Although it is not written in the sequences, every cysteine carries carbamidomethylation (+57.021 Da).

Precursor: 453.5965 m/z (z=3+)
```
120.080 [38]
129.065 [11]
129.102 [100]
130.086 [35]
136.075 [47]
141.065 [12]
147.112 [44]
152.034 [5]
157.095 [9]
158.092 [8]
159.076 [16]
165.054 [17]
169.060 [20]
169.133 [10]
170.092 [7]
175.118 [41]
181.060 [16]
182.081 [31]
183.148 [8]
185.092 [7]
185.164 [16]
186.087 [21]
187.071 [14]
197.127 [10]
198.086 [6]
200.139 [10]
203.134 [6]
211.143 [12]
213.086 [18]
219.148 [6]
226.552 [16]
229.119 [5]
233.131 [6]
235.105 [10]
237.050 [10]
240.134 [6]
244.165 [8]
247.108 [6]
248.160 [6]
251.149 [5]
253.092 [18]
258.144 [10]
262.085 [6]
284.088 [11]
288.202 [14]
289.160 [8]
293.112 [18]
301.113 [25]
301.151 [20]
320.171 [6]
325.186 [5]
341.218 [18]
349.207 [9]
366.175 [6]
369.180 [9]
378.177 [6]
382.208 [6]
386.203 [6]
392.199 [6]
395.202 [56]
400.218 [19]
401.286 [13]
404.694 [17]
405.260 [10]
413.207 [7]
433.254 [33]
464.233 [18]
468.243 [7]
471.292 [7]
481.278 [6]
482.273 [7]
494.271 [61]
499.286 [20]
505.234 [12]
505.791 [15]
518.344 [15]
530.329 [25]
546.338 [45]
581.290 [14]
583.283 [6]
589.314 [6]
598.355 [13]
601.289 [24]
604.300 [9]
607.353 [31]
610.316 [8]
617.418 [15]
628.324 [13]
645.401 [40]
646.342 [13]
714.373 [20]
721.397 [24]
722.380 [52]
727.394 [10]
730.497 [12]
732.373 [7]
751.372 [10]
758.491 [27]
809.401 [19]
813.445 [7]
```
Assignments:
* 147.112 = y1
* 248.160 = y2
* 349.207 = y3
* 464.233 = y4
* 601.289 = y5
* 301.151 = y5 2+
* 714.373 = y6
* 813.445 = y7
* 320.171 = b2
* 433.254 = b3
* 546.338 = b4
* 645.401 = b5
* 758.491 = b6
* 505.791 = b8 2+
* 129.102 = y1-H2O
* 130.086 = y1-NH3
* 583.283 = y5-H2O
* 405.260 = a3
* 518.344 = a4
* 730.497 = a6
* 366.175 = internal LHD
* 136.075 = imm(Y)
Shortlist:
#1 RYIIVLHDTTK | 0.99
Modified residues: none
Calculated mass: 1357.7718 Da
Explained intensity: 33%
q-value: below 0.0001
Source protein: histidine kinase (Ferpe_0081, H9U9Q0)
Species: Fervidobacterium pennivorans
Precursor neutral mass: 1357.768 Da
Termini: one end was not made by the enzyme

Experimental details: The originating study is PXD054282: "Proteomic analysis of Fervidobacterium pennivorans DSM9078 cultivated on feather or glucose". The sample comes from Fervidobacterium pennivorans DSM 9078. Sample conditions: strain: DSM 9078; genome: CP003260. The digestion used trypsin. Instrument | Orbitrap Exploris 480.